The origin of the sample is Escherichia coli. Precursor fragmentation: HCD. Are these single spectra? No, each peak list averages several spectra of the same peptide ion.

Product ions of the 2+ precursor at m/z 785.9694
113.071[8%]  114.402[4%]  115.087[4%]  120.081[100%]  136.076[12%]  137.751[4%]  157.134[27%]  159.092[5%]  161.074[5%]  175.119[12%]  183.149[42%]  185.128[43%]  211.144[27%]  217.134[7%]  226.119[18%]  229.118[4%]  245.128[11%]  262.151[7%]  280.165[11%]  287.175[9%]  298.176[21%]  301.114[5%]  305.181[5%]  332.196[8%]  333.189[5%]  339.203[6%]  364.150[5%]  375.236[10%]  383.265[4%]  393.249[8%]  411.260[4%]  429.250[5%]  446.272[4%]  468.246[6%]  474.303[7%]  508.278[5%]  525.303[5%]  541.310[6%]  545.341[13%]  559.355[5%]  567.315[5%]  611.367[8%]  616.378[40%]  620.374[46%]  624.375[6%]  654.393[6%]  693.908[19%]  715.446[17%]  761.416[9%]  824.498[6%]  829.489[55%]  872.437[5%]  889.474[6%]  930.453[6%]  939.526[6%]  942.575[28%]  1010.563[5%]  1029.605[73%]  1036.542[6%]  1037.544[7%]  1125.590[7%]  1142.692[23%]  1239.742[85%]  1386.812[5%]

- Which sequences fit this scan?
  ALFPLSINVAAVLSR - 0.99

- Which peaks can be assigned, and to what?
  120.08 → immonium F
157.13 → a2
175.12 → y1
183.15 → int(PL-CO)
185.13 → b2
211.14 → int(PL)
217.13 → int(FP-CO)
245.13 → int(FP)
262.15 → y2
280.17 → int(PLS-H2O)
298.18 → int(PLS)
332.20 → b3
375.24 → y3
411.26 → int(PLSI)
429.25 → b4
474.30 → y4
525.30 → int(PLSIN)
545.34 → y5
616.38 → y6
620.37 → y12^2
624.38 → int(PLSINV)
693.91 → y13^2
715.45 → y7
829.49 → y8
942.58 → y9
1029.61 → y10
1142.69 → y11
1239.74 → y12
1386.81 → y13

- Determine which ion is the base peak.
  m/z 120.081 is due to immonium F, that is, the immonium ion of phenylalanine.

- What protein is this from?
  Putative oxidoreductase YgfK (ygfK, Q46811), residues 339 to 353.